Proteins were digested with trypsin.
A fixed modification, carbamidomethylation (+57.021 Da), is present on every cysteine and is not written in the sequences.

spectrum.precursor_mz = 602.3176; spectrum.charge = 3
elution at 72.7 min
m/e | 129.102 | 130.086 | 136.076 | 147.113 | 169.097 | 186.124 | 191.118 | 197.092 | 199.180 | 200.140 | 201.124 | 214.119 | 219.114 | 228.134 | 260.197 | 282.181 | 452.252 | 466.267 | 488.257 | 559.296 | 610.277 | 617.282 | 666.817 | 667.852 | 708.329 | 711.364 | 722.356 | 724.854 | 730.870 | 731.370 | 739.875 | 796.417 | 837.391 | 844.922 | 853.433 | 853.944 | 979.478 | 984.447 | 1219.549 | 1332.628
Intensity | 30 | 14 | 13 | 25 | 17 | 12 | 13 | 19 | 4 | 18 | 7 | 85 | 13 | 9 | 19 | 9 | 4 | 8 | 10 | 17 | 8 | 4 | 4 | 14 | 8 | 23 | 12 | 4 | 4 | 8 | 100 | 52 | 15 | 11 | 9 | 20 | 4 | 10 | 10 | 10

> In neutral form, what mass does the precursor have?
Take the m/z, subtract 1.00728, multiply what remains by 3, and you get 1803.931 Da.

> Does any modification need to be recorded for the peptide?
No, none to report.

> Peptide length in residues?
Peptide length = 16 residues.

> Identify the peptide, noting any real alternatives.
VNIGSSFENRPMNVLK, very high

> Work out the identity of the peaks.
129.102  y1-H2O
130.086  y1-NH3
147.113  y1
186.124  a2
197.092  b2-NH3
200.140  internal-NI-CO
214.119  b2
228.134  internal-NI
260.197  y2
666.817  b12(2+)
667.852  y11(2+)
711.364  y12(2+)
730.870  y13-H2O(2+)
731.370  y13-H2O(2+) 13C
739.875  y13(2+)
796.417  y14(2+)
844.922  y15-NH3(2+)
853.433  y15(2+)
1332.628  b12

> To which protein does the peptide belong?
Carboxypeptidase A2 (CPA2, P48052, Homo sapiens), residues 147 to 162.